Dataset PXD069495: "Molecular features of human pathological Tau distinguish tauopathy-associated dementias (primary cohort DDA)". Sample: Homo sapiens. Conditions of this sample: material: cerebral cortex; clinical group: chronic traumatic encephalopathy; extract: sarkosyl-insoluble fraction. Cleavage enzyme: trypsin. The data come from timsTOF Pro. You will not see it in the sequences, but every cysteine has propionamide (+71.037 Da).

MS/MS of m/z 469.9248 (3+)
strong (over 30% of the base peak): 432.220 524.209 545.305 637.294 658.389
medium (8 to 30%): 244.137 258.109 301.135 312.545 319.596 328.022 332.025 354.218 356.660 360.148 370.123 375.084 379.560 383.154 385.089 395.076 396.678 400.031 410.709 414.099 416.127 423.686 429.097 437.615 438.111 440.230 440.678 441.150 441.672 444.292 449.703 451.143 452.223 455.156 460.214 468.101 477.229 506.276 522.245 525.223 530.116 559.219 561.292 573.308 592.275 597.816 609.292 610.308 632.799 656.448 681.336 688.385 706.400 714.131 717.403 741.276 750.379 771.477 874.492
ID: HQEELLLLEQR
Posterior probability: 99%
Share of listed intensity explained: 31%; Source protein: Coiled-coil domain-containing protein 177 (CCDC177, Q9NQR7); Residues: 349-359; Species: Homo sapiens; Residues the ladder does not order: H1-E4, E9-R11
Assignments: 432.220 -> y3, 545.305 -> y4, 658.389 -> y5, 771.477 -> y6, 524.209 -> b4, 637.294 -> b5, 750.379 -> b6